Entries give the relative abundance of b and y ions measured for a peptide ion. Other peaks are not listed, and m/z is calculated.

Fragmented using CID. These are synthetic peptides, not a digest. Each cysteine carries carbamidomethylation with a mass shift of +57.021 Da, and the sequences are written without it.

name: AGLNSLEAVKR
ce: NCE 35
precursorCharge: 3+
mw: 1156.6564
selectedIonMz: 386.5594
mass_to_charge: [129.07, 152.11, 175.12, 201.64, 237.16, 242.15, 301.68, 303.21, 356.19, 358.23, 401.74, 402.28, 443.22, 458.76, 473.32, 492.28, 515.31, 543.82, 556.31, 602.36, 685.35, 715.45, 756.39, 802.48, 855.46, 916.52]
abundance: [6.0, 0.1, 0.8, 0.6, 3.1, 7.1, 2.2, 1.0, 3.5, 7.9, 17.4, 10.8, 0.7, 100.0, 1.6, 0.1, 52.8, 86.0, 0.3, 1.8, 0.3, 0.3, 0.2, 0.2, 0.1, 0.1]
assignment: ["b2", "y2++", "y1", "y3++", "y4++", "b3", "y5++", "y2", "b4", "y6++", "y7++", "y3", "b5", "y8++", "y4", "b10++", "y9++", "y10++", "b6", "y5", "b7", "y6", "b8", "y7", "b9", "y8"]

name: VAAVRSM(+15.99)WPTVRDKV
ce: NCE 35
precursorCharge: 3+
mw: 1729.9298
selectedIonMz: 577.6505
mass_to_charge: [171.11, 242.15, 246.18, 249.16, 259.16, 341.22, 359.22, 361.21, 366.20, 407.74, 459.24, 497.32, 500.78, 517.31, 558.29, 584.35, 616.38, 685.87, 695.87, 717.43, 731.39, 743.39, 745.40, 780.92, 807.43, 814.48, 816.44, 917.47, 1000.56, 1147.59]
abundance: [5.2, 3.6, 3.1, 0.6, 0.6, 6.1, 7.8, 0.7, 2.0, 15.5, 11.8, 5.7, 5.5, 4.1, 3.8, 0.2, 4.7, 2.9, 11.1, 6.8, 11.0, 10.6, 47.4, 100.0, 20.1, 20.1, 51.8, 9.6, 0.2, 0.2]
assignment: ["b2", "b3", "y2", "b5++", "y4++", "b4", "y6++", "y3", "b7++", "y7++", "b8++", "b5", "y8++", "y4", "b10++", "b6", "y5", "b12++", "y11++", "y6", "b7", "b13++", "y12++", "y13++", "b14++", "y7", "y14++", "b8", "y8", "y9"]

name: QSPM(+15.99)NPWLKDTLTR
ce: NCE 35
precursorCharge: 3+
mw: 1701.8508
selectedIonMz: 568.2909
mass_to_charge: [175.12, 195.13, 216.10, 276.17, 303.17, 313.15, 367.21, 389.25, 423.76, 460.19, 490.30, 565.32, 574.23, 605.33, 607.29, 622.34, 671.28, 695.86, 714.35, 733.42, 744.39, 764.88, 787.90, 846.50, 857.36, 970.45, 1032.58, 1098.54, 1129.64, 1213.57, 1243.68, 1427.70]
abundance: [2.1, 0.5, 5.1, 4.1, 0.5, 1.2, 23.6, 7.0, 5.8, 4.1, 19.4, 1.4, 0.7, 23.7, 2.8, 18.8, 2.3, 5.2, 7.0, 22.1, 100.0, 2.7, 3.3, 16.5, 0.8, 1.1, 0.7, 0.1, 0.4, 0.1, 0.1, 0.1]
assignment: ["y1", "y3++", "b2", "y2", "y5++", "b3", "y6++", "y3", "y7++", "b4", "y4", "y9++", "b5", "y5", "b10++", "y10++", "b6", "y11++", "b12++", "y6", "y12++", "b13++", "y13++", "y7", "b7", "b8", "y8", "b9", "y9", "b10", "y10", "b12"]

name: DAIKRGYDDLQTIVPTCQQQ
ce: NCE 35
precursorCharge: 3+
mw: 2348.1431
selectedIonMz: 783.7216
mass_to_charge: [275.14, 300.16, 403.19, 428.25, 460.24, 517.75, 563.22, 574.29, 584.35, 638.32, 641.37, 664.27, 688.84, 745.39, 761.32, 794.92, 804.44, 843.45, 860.39, 893.97, 919.46, 961.46, 973.48, 973.99, 1034.49, 1038.01, 1074.52, 1102.04, 1117.57, 1147.57, 1202.58, 1275.63, 1315.67, 1708.78]
abundance: [0.5, 0.6, 1.0, 1.4, 0.4, 2.0, 2.1, 0.9, 2.1, 13.1, 1.1, 2.4, 8.4, 100.0, 87.9, 55.3, 1.9, 2.2, 41.7, 3.6, 2.3, 0.8, 5.1, 5.1, 2.7, 14.6, 6.4, 36.7, 0.8, 1.1, 0.8, 0.5, 0.8, 0.1]
assignment: ["y2", "b3", "y3", "b4", "b8++", "b9++", "y4", "b10++", "b5", "b11++", "b6", "y5", "b12++", "b13++", "y6", "b14++", "b7", "b15++", "y7", "b16++", "b8", "y16++", "y8", "b17++", "b9", "b18++", "y9", "b19++", "y19++", "b10", "y10", "b11", "y11", "y14"]

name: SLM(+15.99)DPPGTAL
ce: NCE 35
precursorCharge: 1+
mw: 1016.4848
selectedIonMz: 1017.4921
mass_to_charge: [348.16, 361.21, 458.26, 463.19, 555.31, 560.24, 657.29, 670.34, 714.31, 815.36, 817.38, 886.40, 930.46]
abundance: [0.3, 0.2, 7.3, 0.4, 100.0, 2.2, 1.1, 16.6, 5.8, 56.6, 7.6, 58.8, 0.2]
assignment: ["b3", "y4", "y5", "b4", "y6", "b5", "b6", "y7", "b7", "b8", "y8", "b9", "y9"]

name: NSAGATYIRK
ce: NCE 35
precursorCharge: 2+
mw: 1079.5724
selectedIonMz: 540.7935
mass_to_charge: [202.08, 273.12, 303.21, 330.14, 340.71, 376.23, 401.18, 404.74, 416.30, 440.26, 467.74, 483.77, 502.23, 579.36, 665.29, 680.41, 751.45, 778.37, 808.47, 879.50, 934.47, 966.54]
abundance: [27.4, 16.9, 12.6, 7.3, 1.9, 3.9, 7.4, 14.5, 15.2, 84.9, 2.3, 54.6, 3.3, 28.3, 1.5, 64.5, 25.1, 1.6, 100.0, 36.1, 8.0, 1.3]
assignment: ["b2", "b3", "y2", "b4", "y5++", "y6++", "b5", "y7++", "y3", "y8++", "b9++", "y9++", "b6", "y4", "b7", "y5", "y6", "b8", "y7", "y8", "b9", "y9"]

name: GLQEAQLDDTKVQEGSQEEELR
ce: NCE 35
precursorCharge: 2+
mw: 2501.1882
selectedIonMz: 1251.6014
mass_to_charge: [417.25, 428.21, 499.25, 546.29, 600.30, 627.31, 652.31, 675.33, 713.86, 716.36, 740.39, 766.88, 778.38, 803.39, 806.89, 824.39, 850.41, 855.42, 881.91, 890.42, 914.44, 938.45, 947.44, 970.45, 978.96, 1002.48, 1038.00, 1043.48, 1071.50, 1076.49, 1102.52, 1164.55, 1166.55, 1199.59, 1204.54, 1223.09, 1298.66, 1303.61, 1426.72, 1431.71, 1532.76, 1555.76, 1612.78, 1647.78, 1699.81, 1762.81, 1827.87, 1875.89, 1956.91]
abundance: [2.6, 2.1, 4.7, 7.3, 0.1, 4.9, 1.5, 5.4, 0.3, 0.4, 10.9, 2.5, 0.1, 4.4, 0.3, 1.9, 0.2, 7.1, 0.6, 8.8, 0.1, 2.0, 54.0, 11.4, 0.5, 3.0, 20.9, 0.6, 8.5, 30.3, 10.5, 0.8, 3.8, 5.2, 53.7, 1.9, 27.6, 50.2, 12.5, 20.9, 100.0, 18.5, 3.4, 41.2, 2.4, 26.3, 2.6, 15.9, 4.7]
assignment: ["y3", "b4", "b5", "y4", "b11++", "b6", "y11++", "y5", "b13++", "y12++", "b7", "y13++", "b14++", "y6", "b15++", "y14++", "b16++", "b8", "y15++", "y7", "b17++", "y16++", "y8", "b9", "b18++", "y17++", "y18++", "b19++", "b10", "y9", "y19++", "b21++", "y20++", "b11", "y10", "y21++", "b12", "y11", "b13", "y12", "y13", "b14", "b15", "y14", "b16", "y15", "b17", "y16", "b18"]

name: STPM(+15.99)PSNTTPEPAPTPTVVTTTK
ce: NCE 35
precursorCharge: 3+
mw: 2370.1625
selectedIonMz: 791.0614
mass_to_charge: [248.16, 286.14, 349.21, 375.22, 423.75, 433.18, 450.26, 474.27, 522.80, 530.23, 549.32, 558.32, 606.85, 617.26, 648.39, 671.37, 719.89, 731.30, 749.44, 770.42, 820.94, 832.35, 846.49, 933.40, 947.54, 1030.45, 1043.52, 1044.59, 1092.05, 1115.63, 1142.57, 1159.49, 1212.68, 1327.58, 1341.73, 1424.64, 1438.78, 1525.68, 1622.74]
abundance: [0.2, 0.2, 0.8, 0.1, 8.5, 7.4, 2.3, 0.9, 78.5, 1.4, 3.4, 1.3, 100.0, 3.9, 2.2, 2.5, 33.1, 5.2, 4.4, 10.2, 0.9, 1.0, 22.3, 2.7, 3.3, 1.4, 1.2, 61.6, 2.0, 2.8, 17.3, 2.7, 18.0, 4.8, 0.7, 0.4, 0.5, 0.1, 0.4]
assignment: ["y2", "b3", "y3", "y7++", "y8++", "b4", "y4", "y9++", "y10++", "b5", "y5", "y11++", "y12++", "b6", "y6", "y13++", "y14++", "b7", "y7", "y15++", "y16++", "b8", "y8", "b9", "y9", "b10", "y20++", "y10", "y21++", "y11", "y22++", "b11", "y12", "b13", "y13", "b14", "y14", "b15", "b16"]